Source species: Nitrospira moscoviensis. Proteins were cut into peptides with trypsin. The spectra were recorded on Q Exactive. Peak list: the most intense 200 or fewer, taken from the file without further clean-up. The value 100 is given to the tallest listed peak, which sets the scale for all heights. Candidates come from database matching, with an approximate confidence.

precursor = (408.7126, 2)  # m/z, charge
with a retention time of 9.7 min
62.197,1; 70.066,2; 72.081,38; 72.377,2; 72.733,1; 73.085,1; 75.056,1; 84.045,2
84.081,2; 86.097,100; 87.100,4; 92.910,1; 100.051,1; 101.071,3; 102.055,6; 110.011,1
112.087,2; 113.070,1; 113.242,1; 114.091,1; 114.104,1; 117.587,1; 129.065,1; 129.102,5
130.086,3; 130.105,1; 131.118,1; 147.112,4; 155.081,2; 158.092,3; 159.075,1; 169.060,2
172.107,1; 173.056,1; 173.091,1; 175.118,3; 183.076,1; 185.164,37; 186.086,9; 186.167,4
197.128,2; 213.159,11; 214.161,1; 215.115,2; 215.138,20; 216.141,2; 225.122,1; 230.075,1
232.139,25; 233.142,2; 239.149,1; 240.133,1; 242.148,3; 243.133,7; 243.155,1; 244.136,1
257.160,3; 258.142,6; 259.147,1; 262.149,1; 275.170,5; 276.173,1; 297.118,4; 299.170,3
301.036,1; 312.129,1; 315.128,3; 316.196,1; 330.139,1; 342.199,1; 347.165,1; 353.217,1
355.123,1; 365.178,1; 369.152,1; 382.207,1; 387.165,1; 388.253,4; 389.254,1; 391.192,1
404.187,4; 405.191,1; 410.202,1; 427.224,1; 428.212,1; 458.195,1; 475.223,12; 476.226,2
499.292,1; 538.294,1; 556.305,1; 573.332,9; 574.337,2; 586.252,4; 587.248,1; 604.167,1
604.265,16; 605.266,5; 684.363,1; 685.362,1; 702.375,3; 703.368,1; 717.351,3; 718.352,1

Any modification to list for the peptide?
No reportable modification.

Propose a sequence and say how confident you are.
VLEAGDGR 99%

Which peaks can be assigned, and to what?
175.118 y1 | 232.139 y2 | 347.165 y3 | 404.187 y4 | 475.223 y5 | 604.265 y6 | 717.351 y7 | 213.159 b2 | 342.199 b3 | 158.092 y1-NH3 | 215.115 y2-NH3 | 330.139 y3-NH3 | 458.195 y5-NH3 | 586.252 y6-H2O | 185.164 a2 | 101.071 int. AG-CO | 129.065 int. AG | 173.056 int. GD | 230.075 int. GDG | 72.081 immonium V | 84.045 immonium E-H2O | 86.097 immonium L/I | 102.055 immonium E | 112.087 immonium R-NH3 | 73.085 immonium V M+1 | 87.100 immonium L/I M+1 | 186.167 a2 M+1 | 214.161 b2 M+1 | 233.142 y2 M+1 | 405.191 y4 M+1 | 476.226 y5 M+1 | 605.266 y6 M+1 | 718.352 y7 M+1
Probably mixed in: LEGQLQK (2+), giving 147.112 y1 | 243.133 b2 | 275.170 y2 | 388.253 y3 | 428.212 b4 | 573.332 y5 | 702.375 y6